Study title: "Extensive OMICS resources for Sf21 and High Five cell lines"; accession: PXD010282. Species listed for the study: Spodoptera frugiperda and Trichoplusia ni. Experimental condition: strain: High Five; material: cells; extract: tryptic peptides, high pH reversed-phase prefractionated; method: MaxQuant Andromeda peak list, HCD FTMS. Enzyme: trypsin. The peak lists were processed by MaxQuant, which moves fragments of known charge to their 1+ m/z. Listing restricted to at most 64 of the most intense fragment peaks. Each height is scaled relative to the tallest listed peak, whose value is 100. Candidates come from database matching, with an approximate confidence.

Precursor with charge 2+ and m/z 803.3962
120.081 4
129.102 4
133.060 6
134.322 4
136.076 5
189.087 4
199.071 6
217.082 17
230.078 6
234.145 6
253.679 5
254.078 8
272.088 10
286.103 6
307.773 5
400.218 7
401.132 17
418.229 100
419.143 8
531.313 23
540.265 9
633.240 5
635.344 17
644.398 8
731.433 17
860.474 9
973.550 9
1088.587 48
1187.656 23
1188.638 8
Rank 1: DSSEVDLESILPSSK (high)
Chemical formula: C67H112N16O29
Calculated monoisotopic mass: 1604.7781 Da
Intensity explained: 80%
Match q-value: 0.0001
Protein: Death-inducer obliterator 1 (LOC113501928, A0A7E5WEA6)
Location: 317-331
Precursor neutral mass: 1604.778 Da
Order not shown by the fragments: D1-E4, P12-S13, S14-K15
Peak identities: [(129.102, "y1-18"), (189.087, "internal-SE-28"), (199.071, "internal-SE-18"), (217.082, "internal-SE"), (234.145, "y2"), (272.088, "b3-18"), (400.218, "y4-18"), (401.132, "b4-18"), (418.229, "y4"), (419.143, "b4"), (531.313, "y5"), (633.240, "b6"), (644.398, "y6"), (731.433, "y7"), (860.474, "y8"), (973.550, "y9"), (1088.587, "y10"), (1187.656, "y11")]